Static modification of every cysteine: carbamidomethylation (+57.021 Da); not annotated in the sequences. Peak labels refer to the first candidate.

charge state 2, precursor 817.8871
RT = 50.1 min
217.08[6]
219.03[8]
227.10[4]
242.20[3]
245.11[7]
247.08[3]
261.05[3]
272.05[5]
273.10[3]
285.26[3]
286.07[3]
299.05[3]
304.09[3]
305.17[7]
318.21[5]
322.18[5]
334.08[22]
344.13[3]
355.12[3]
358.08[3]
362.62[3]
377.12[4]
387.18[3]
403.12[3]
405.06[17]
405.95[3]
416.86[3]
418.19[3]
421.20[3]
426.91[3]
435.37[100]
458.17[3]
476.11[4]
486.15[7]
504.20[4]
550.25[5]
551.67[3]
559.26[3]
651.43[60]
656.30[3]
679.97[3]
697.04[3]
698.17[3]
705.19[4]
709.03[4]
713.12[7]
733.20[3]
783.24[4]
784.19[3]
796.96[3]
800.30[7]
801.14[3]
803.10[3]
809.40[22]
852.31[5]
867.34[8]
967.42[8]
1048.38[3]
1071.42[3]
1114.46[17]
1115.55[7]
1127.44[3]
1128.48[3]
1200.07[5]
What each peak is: {"219.03": "b2", "304.09": "y2-H2O", "305.17": "y2-NH3", "322.18": "y2", "334.08": "b3", "377.12": "a4", "387.18": "b4-H2O", "405.06": "b4", "405.95": "b4 isotope", "418.19": "y3-NH3", "435.37": "y3 or y6++", "476.11": "a5", "486.15": "b5-H2O", "504.20": "b5", "550.25": "y4", "651.43": "y10++", "967.42": "y7-NH3", "1114.46": "y8-NH3", "1115.55": "y8-NH3 isotope"}
Top hit: SMDAVFDRYDIFR
Match confidence: 0.99
Calculated monoisotopic mass: 1633.7559 Da; Mass error: +2.3 ppm; Cleavages seen: 6 of 12; Protein's organism: Bacillus subtilis; Stretches of unproven order: S1-M2, F6-Y9, D10-I11, F12-R13

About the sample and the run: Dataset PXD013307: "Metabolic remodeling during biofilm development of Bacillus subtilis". The sample was taken from Bacillus subtilis subsp. subtilis NCIB 3610 = ATCC 6051 = DSM 10. Experimental condition: strain: NCIB 3610; material: pellicle biofilm cells; time: 32 h. Digest: trypsin. Ions fragmented via HCD. MS2 resolution: low (0.5 m/z tolerance).